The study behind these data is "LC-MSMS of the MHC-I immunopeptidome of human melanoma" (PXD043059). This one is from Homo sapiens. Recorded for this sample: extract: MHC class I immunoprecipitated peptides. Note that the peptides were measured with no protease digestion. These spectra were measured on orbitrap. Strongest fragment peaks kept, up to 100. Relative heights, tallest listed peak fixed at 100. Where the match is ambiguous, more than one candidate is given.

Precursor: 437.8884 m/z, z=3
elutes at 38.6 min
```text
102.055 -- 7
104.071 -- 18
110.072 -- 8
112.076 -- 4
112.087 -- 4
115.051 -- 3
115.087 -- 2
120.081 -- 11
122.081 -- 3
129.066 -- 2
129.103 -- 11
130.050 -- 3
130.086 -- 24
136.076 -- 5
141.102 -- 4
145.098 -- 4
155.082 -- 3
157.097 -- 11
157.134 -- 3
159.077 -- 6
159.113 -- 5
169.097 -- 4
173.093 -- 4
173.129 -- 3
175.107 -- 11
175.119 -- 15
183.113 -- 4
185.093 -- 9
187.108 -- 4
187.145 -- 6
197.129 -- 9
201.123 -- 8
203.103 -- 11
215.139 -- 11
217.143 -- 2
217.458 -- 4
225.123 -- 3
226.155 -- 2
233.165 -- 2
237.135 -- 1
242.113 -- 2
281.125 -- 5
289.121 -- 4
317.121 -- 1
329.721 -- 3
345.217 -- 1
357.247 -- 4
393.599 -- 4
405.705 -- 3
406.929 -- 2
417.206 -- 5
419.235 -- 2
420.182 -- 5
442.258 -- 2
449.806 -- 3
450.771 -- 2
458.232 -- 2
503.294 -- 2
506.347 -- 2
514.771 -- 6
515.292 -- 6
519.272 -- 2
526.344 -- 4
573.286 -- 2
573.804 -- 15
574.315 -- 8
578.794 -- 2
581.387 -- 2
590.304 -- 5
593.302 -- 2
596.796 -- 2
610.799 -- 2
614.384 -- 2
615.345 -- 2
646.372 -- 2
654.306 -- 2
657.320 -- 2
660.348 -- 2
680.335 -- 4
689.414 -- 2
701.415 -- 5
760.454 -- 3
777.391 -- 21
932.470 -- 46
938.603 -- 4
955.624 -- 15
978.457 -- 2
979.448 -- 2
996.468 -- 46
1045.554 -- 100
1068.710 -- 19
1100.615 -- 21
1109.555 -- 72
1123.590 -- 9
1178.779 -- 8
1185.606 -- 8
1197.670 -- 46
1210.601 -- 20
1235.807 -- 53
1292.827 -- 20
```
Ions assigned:
175.119: y1 +R
654.306: y5
405.705: y6++ +R
996.468: y8 +GE
1109.555: y9 +L
1210.601: y10 +T
203.103: b2 +TT
519.272: y4-CH4SO
590.304: y5-CH4SO
932.470: y8-CH4SO
978.457: y8-H2O
979.448: y8-NH3
1045.554: y9-CH4SO
596.796: y10-H2O++
185.093: b2-H2O
175.107: a2
102.055: E immonium
112.087: R-NH3 immonium
120.081: F immonium
Top hit: TTLGERAFM(ox)NR
Confidence: near certain, 98%
Mods: oxidation on M9
Calculated monoisotopic mass: 1310.6401 Da
Precursor error: +2.5 ppm
Explained intensity: 41%
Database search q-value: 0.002
From protein: Scavenger receptor class B member 1 (SCARB1, Q8WTV0)
Taxon: Homo sapiens
Order not shown by the fragments: G4-E5, A7-N10